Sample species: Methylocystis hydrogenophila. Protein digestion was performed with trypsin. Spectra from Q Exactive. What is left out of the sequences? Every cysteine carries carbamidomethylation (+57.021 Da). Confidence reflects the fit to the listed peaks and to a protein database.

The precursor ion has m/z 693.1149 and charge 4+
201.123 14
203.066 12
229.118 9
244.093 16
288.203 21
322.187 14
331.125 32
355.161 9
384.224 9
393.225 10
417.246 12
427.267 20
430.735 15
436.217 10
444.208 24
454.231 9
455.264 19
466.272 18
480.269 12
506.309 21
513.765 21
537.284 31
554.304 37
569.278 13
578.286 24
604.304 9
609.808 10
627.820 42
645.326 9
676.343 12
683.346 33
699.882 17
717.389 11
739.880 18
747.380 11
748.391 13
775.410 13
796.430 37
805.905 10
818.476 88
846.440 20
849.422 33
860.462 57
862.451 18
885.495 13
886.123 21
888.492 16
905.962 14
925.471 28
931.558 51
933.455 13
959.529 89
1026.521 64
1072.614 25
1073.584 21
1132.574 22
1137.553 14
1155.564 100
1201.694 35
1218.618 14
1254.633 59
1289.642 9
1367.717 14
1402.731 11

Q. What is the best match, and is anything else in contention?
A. LAALHPQEVISDQLVETELEHEIR (confidence 99%)

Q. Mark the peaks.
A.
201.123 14 int. IS
203.066 12 int. SD
229.118 9 int. EV
244.093 16 int. DQ
288.203 21 y2
322.187 14 int. ALH
331.125 32 int. SDQ
355.161 9 int. PQE
384.224 9 ?
393.225 10 int. AALH
417.246 12 y3
427.267 20 ?
430.735 15 b8++
436.217 10 ?
444.208 24 int. ISDQ
454.231 9 y7-H2O++
455.264 19 ?
466.272 18 ?
480.269 12 b9++
506.309 21 b5
513.765 21 y8++
537.284 31 ?
554.304 37 y4
569.278 13 y9-H2O++
578.286 24 y9++
604.304 9 ?
609.808 10 ?
627.820 42 y10++
645.326 9 ?
676.343 12 ?
683.346 33 y5
699.882 17 ?
717.389 11 ?
739.880 18 y12-NH3++
747.380 11 ?
748.391 13 y12++
775.410 13 ?
796.430 37 y6
805.905 10 y13++
818.476 88 ?
846.440 20 ?
849.422 33 y14++
860.462 57 b8
862.451 18 y22+++
885.495 13 ?
886.123 21 y23+++
888.492 16 ?
905.962 14 y15++
925.471 28 y7
931.558 51 ?
933.455 13 ?
959.529 89 b9
1026.521 64 y8
1072.614 25 b10
1073.584 21 ?
1132.574 22 y19++
1137.553 14 y9-H2O
1155.564 100 y9
1201.694 35 ?
1218.618 14 ?
1254.633 59 y10
1289.642 9 ?
1367.717 14 y11
1402.731 11 b13